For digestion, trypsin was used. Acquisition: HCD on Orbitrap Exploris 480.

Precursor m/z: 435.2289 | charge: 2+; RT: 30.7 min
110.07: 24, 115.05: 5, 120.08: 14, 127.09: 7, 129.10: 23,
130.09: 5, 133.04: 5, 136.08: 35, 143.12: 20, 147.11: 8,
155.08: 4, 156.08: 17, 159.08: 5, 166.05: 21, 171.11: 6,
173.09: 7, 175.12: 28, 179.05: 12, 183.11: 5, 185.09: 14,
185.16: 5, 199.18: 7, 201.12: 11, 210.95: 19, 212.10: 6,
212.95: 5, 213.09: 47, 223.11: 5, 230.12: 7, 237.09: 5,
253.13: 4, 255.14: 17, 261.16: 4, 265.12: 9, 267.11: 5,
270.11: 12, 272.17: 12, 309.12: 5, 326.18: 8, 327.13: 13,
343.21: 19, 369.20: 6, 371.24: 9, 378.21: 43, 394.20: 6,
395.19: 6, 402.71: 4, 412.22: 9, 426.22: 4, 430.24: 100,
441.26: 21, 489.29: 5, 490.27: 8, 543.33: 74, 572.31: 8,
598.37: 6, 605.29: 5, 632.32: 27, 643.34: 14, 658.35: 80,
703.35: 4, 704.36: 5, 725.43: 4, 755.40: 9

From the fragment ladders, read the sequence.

Since the precursor at m/z 435.2289 has charge 2+, its neutral mass is 868.443 Da.

y ladder, read from the C-terminal end, beginning with water plus a proton (19.018):
y1 175.12: +156.10 = R
y2 272.17: +97.05 = P
y3 343.21: +71.04 = A
y4 430.24: +87.03 = S
y5 543.33: +113.09 = L/I
y6 658.35: +115.02 = D
y7 755.40: +97.05 = P
From the last y ion to the whole peptide (MH+): 114.05 = perhaps N, or G + G

Take a proton (1.007) as the start and read the b series from the N-terminus:
b? 115.05: +114.04 = perhaps N, or G + G
b? 212.10: +97.05 = P
b? 327.13: +115.03 = D

Sequence with mass gaps: {114.04}PDLSAPR. I and L are not distinguished.

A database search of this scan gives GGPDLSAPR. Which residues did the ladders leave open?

The gap of 114.04 is GG, calculated 114.043.
Peptide mass: 868.440 Da (calculated).

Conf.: almost certain
Peak labels:
- b2, 115.05
- GP-CO internal, 127.09
- GP internal, 155.08
- SA internal, 159.08
- y1, 175.12
- LS-H2O internal, 183.11
- PD-CO internal, 185.09
- LS internal, 201.12
- b3, 212.10
- PD internal, 213.09
- y2-NH3, 255.14
- GPD internal, 270.11
- y2, 272.17
- b4-H2O, 309.12
- b4, 327.13
- y3, 343.21
- y7-H2O^2, 369.20
- y7^2, 378.21
- parent-H2O^2, 426.22
- y4, 430.24
- y5, 543.33
- y6, 658.35
- y7, 755.40